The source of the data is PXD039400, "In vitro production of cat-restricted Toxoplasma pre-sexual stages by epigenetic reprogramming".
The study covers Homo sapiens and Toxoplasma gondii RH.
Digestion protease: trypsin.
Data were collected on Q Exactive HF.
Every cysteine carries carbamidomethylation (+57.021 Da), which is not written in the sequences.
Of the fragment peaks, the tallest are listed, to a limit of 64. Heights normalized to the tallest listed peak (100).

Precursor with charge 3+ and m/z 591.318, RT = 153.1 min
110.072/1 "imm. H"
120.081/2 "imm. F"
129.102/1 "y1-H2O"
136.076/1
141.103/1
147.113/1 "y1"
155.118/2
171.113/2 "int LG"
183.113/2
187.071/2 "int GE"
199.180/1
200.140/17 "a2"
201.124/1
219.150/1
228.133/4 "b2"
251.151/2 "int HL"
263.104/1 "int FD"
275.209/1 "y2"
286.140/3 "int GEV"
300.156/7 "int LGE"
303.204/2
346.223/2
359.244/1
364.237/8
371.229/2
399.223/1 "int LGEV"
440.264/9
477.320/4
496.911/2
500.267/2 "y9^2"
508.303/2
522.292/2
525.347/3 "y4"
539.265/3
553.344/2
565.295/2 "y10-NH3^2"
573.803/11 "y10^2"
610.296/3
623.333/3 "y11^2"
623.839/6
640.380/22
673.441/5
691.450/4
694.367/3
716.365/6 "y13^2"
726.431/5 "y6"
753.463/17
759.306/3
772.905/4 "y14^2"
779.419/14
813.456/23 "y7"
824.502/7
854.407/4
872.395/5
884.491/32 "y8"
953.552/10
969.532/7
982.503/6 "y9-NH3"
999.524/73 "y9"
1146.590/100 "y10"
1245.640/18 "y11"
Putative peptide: NILGEVFDASNSHLKK, probability 99%
Calculated mass: 1770.9264 Da
Explained intensity: 68%
Cleavages seen: 11 of 15
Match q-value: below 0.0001
Source protein: DnaK family protein (BN1205_070540, B9QLT2)
Protein positions: 69-84
Precursor neutral mass: 1770.932 Da
Stretches of unproven order: N1-I2, G4-E5, N11-S12, H13-L14